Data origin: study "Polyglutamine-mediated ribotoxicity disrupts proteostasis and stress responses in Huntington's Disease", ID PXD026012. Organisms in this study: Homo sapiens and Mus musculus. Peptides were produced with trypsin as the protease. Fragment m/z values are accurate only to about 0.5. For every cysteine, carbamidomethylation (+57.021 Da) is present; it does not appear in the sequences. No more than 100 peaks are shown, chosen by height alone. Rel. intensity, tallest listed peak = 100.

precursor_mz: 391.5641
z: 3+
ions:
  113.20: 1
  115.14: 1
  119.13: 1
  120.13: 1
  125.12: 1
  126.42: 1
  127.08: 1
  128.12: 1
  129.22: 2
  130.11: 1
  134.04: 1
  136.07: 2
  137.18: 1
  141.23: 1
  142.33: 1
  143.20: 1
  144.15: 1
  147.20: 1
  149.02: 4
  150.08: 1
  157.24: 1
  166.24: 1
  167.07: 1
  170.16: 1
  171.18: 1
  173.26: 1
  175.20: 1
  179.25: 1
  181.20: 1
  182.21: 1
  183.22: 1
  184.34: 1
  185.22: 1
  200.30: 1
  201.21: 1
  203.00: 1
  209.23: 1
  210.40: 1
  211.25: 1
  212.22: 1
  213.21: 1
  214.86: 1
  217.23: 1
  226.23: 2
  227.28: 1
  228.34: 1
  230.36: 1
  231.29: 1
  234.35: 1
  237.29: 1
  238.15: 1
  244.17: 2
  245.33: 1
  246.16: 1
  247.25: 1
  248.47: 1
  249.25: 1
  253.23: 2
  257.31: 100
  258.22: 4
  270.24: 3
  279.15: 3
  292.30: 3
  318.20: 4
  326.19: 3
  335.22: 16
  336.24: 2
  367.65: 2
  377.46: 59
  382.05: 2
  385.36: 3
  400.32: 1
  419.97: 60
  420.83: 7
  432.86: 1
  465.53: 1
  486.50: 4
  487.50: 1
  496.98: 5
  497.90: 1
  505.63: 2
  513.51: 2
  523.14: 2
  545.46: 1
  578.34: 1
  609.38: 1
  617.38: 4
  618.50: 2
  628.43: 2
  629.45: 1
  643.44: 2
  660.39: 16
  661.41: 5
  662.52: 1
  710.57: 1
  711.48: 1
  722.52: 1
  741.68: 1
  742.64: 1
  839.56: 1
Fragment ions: 257.31 = y4²⁺ | 419.97 = y7²⁺ | 335.22 = b2 | 660.39 = b5 | 318.20 = b2-NH3 | 643.44 = b5-NH3 | 661.41 = b5 M+1
First choice: (carb)-YKPLDLRPK 0.50; else YK(carb)PLDLRPK 0.40
Precursor neutral mass: 1171.670 Da